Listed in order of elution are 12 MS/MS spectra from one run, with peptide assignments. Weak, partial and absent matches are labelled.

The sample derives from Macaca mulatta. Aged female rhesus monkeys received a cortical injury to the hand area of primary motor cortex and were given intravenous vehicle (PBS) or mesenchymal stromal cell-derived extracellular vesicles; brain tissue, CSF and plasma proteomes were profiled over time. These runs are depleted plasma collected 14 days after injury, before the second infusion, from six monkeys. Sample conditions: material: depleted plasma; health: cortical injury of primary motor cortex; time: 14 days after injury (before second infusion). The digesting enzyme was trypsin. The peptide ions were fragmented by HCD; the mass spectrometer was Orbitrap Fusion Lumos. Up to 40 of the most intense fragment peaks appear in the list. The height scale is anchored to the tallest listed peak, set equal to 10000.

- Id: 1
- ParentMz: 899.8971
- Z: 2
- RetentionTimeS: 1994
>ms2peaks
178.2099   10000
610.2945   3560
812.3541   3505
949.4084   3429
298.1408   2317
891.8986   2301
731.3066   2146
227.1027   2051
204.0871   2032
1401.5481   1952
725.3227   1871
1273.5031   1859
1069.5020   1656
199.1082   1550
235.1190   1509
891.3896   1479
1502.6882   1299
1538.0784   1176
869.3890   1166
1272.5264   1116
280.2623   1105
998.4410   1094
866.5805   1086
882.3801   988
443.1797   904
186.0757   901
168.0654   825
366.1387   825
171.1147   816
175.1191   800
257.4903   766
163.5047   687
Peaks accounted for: 610.29 y5 | 812.35 y7 | 949.41 y8 | 891.90 prec-NH3 2+ isotope | 731.31 b13 2+ | 1401.55 y11 | 725.32 y6 | 891.39 prec-NH3 2+ | 171.11 b2 | 175.12 y1
Possible peptides:
- LGVQEC[Carbamidomethyl]YHSN[Deamidated]GQSYR: almost certain
Precursor error: +3.1 ppm; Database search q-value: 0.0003

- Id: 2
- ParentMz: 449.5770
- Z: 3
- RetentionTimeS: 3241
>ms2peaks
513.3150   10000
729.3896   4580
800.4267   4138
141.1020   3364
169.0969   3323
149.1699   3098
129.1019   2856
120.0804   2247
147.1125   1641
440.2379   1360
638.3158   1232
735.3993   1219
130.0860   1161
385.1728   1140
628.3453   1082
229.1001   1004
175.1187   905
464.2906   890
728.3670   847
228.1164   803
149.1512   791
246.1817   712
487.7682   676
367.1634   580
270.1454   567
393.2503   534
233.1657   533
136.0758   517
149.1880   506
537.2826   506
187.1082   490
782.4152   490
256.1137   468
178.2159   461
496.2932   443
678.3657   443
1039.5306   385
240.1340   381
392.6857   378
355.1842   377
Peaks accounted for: 129.10 y1-H2O | 120.08 immonium F | 147.11 y1 | 735.40 y7 | 130.09 y1-NH3 | 464.29 y4 | 246.18 y2 | 487.77 y9 2+ | 393.25 y3 | 256.11 b2-H2O | 392.69 b7 2+ | 355.18 b3-H2O
Possible peptides:
- C[Carbamidomethyl]LVE[Dehydrated]KGDVAFVK: highly likely
Precursor error: +2.0 ppm; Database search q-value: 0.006

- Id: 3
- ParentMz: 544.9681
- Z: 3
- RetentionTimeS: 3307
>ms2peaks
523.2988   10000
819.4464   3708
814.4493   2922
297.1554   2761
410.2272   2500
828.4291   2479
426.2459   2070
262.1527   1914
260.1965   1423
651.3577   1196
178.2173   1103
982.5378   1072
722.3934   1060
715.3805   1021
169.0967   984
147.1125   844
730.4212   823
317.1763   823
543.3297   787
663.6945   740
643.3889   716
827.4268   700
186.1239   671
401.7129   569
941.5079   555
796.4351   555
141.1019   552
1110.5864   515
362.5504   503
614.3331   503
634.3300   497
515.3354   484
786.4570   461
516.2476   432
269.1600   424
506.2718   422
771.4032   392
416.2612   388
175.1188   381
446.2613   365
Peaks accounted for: 523.30 y5 | 819.45 y8 | 814.45 b8 | 297.16 PAQ internal | 410.23 y8 2+ | 426.25 y4 | 262.15 y5 2+ | 651.36 y6 | 982.54 b10 | 722.39 y7 | 715.38 b7 | 169.10 PA internal | 543.33 b5 | 401.71 y8-NH3 2+ | 796.44 b8-H2O | 141.10 b3-H2O 2+ | 1110.59 b11 | 634.33 y6-NH3 | 515.34 a5 | 786.46 a8 | 506.27 y5-NH3 | 175.12 y1
Possible peptides:
- AKVMLN[Deamidated]GVPAQPPGPR: highly likely
Precursor error: +0.4 ppm; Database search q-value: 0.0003

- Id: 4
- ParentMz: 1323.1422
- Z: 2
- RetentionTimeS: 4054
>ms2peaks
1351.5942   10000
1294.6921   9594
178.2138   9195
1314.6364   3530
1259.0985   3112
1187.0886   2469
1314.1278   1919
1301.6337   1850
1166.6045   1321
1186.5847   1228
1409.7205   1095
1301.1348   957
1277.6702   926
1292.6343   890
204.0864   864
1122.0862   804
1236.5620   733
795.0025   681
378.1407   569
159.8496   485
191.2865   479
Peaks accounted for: 1351.59 b11 | 1294.69 y12 | 1314.64 prec-NH3 2+ | 1187.09 y20 2+ isotope | 1314.13 prec-H2O 2+ | 1186.58 y20 2+ | 1409.72 y13 | 1277.67 y12-NH3 | 1122.09 y19 2+ | 1236.56 b10
Possible peptides:
- TGDEIRYQC[Carbamidomethyl]IN[Deamidated]GFYPATRGNIAK: about even

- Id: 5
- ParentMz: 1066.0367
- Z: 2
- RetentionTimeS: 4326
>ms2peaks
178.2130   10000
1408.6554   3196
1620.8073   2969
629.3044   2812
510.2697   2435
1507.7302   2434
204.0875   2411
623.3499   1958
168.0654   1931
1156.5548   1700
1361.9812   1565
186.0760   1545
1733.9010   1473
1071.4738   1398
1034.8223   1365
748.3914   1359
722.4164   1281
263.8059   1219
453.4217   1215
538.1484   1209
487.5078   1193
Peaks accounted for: 1408.66 y12 | 1620.81 y14 | 629.30 y5 | 510.27 b5 | 1507.73 y13 | 623.35 b6 | 1156.55 y10 | 1733.90 y15 | 722.42 b7
Possible peptides:
- GTTHLLVHDVALEDAGYYR via the M+1 peak: highly likely
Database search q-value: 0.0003

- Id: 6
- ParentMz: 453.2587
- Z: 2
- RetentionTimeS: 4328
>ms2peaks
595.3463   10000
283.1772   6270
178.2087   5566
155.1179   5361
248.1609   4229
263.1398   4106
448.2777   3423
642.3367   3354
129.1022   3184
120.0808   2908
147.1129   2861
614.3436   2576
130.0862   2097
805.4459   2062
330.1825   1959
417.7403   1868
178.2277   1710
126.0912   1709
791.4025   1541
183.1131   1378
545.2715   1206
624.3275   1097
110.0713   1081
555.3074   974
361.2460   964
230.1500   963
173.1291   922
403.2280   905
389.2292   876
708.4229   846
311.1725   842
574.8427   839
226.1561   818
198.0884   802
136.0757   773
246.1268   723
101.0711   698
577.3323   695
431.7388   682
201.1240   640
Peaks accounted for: 595.35 y5 | 283.18 a4 | 248.16 y2 | 448.28 y4 | 129.10 y1-H2O | 120.08 immonium F | 147.11 y1 | 130.09 y1-NH3 | 330.18 S[Dehydrated]LF internal | 545.27 b6 | 361.25 y3 | 230.15 y2-H2O | 389.23 y7 2+ | 708.42 y6 | 311.17 b4 | 198.09 b3 | 101.07 a2 | 577.33 y5-H2O
Possible peptides:
- GAS[Dehydrated]LFSITK: highly likely
Precursor error: +1.1 ppm; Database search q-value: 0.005

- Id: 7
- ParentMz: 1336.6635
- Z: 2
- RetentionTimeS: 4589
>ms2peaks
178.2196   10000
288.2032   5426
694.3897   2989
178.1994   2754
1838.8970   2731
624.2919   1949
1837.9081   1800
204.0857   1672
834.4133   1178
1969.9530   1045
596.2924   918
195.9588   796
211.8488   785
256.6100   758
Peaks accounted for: 288.20 y2 | 694.39 y6 | 1838.90 y15 isotope | 624.29 b6 | 1837.91 y15 | 834.41 b8 | 596.29 a6
Possible peptides:
- GVGWSHPLPQC[Carbamidomethyl]EIVKC[Carbamidomethyl]EPPPDIR via the M+1 peak: about even

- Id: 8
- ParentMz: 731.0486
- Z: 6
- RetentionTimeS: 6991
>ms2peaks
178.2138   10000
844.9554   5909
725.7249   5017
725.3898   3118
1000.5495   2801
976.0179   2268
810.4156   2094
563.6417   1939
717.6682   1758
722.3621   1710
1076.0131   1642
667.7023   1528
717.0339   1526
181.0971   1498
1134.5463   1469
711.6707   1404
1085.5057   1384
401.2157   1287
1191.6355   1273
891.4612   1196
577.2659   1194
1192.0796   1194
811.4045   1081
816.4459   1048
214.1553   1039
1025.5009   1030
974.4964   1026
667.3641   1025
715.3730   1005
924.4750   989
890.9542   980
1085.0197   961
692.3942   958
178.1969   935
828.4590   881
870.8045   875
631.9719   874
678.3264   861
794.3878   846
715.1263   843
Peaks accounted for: 844.96 y14 2+ | 1000.55 y17 2+ | 563.64 y14 3+ | 1076.01 b20-H2O 2+ | 667.70 y17 3+ isotope | 1134.55 b21 2+ | 401.22 y3 | 1191.64 y9 | 1025.50 b19-H2O 2+ | 667.36 y17 3+ | 1085.02 b20 2+ | 828.46 y6 | 631.97 b17 3+ | 794.39 b22 3+
Possible peptides:
- NMATRPYSIHAHGVQTESSTVIPTLPGETLTYVWKIPER via the M+1 peak: about even

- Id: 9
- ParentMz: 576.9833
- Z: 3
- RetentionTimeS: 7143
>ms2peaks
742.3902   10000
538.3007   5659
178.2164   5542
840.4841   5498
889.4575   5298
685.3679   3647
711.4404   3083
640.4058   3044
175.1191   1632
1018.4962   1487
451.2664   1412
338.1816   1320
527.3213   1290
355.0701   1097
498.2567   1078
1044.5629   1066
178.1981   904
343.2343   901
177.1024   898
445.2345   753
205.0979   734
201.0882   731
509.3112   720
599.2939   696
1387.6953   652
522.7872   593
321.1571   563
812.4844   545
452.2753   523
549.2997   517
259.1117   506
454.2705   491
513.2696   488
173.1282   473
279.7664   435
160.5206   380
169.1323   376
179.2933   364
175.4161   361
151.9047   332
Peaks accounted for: 742.39 y6 | 538.30 y4 | 840.48 b8 | 889.46 y7 | 685.37 y5 | 711.44 b7 | 640.41 b6 | 175.12 y1 | 1018.50 y8 | 451.27 y3 | 338.18 y2 | 527.32 b5 | 498.26 PSLAE internal | 1044.56 b10 | 343.23 b3 | 177.10 FG-CO internal | 445.23 y7 2+ | 205.10 FG internal | 201.09 AE internal | 509.31 b5-H2O | 522.79 b10 2+ | 321.16 y2-NH3 | 812.48 a8
Possible peptides:
- KITPSLAEFGFSLYR: almost certain
Precursor error: +2.0 ppm; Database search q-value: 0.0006

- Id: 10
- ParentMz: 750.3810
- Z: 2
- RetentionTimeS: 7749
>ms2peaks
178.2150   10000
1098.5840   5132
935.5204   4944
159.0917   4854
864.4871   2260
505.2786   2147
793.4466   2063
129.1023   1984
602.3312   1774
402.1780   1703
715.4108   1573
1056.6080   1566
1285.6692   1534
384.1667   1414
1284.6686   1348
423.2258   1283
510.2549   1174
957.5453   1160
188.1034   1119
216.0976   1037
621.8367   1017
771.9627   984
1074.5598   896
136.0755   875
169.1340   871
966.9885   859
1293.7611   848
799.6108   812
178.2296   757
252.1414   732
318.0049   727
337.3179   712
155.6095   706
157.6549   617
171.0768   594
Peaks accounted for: -
Possible peptides: not identified

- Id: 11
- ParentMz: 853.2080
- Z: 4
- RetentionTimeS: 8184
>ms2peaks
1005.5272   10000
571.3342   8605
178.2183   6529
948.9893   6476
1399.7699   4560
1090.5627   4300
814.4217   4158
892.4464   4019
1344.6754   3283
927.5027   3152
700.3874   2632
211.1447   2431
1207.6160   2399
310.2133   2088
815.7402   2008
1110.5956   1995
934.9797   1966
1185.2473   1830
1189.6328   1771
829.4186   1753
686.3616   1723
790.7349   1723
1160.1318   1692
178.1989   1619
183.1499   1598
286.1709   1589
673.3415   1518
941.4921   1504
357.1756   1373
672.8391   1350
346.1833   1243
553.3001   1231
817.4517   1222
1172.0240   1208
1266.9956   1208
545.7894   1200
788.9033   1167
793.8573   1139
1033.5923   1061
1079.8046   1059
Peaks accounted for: 1005.53 b17 2+ | 571.33 y5 | 948.99 b16 2+ | 1399.77 y12 | 1090.56 y9 | 814.42 y7 | 892.45 b15 2+ | 1344.68 b11 | 927.50 y8 | 700.39 y12 2+ | 211.14 IP internal | 1207.62 b10 | 310.21 PLV internal | 1110.60 b19 2+ | 1189.63 y10 | 686.36 y6 | 1160.13 b20 2+ | 183.15 IP-CO internal | 286.17 y5 2+ | 673.34 b11 2+ isotope | 357.18 NEL internal | 672.84 b11 2+ | 346.18 y3 | 553.30 PVNEL internal | 817.45 b7 | 545.79 y9 2+
Possible peptides:
- FRVVSLDENFHPVNELIPLVYIQDPKGNR via the M+1 peak: highly likely
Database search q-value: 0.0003

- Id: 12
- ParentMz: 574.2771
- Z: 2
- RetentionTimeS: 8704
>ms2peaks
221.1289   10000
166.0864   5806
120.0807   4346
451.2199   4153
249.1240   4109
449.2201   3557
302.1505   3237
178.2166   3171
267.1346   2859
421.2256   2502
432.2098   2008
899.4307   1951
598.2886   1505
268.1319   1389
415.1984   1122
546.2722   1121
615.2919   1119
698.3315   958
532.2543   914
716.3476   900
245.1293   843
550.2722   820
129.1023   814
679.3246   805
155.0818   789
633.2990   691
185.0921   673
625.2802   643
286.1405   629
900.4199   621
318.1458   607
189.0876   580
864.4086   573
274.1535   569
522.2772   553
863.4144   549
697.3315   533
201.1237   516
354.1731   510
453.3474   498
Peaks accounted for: 221.13 a2 | 166.09 y1 | 120.08 immonium F | 451.22 y4 | 249.12 b2 | 449.22 FPGF internal | 302.15 FPG internal | 267.13 y2 | 899.43 y8 | 598.29 y5 | 268.13 PST-H2O internal | 546.27 PGFFP internal | 532.25 b5-H2O | 245.13 FP internal | 550.27 b5 | 679.32 b6-H2O | 155.08 PG internal | 185.09 PS internal | 286.14 PST internal | 189.09 ST internal | 863.41 b8-H2O | 697.33 b6
Possible peptides:
- TFPGFFPSTF: almost certain
Precursor error: +0.9 ppm; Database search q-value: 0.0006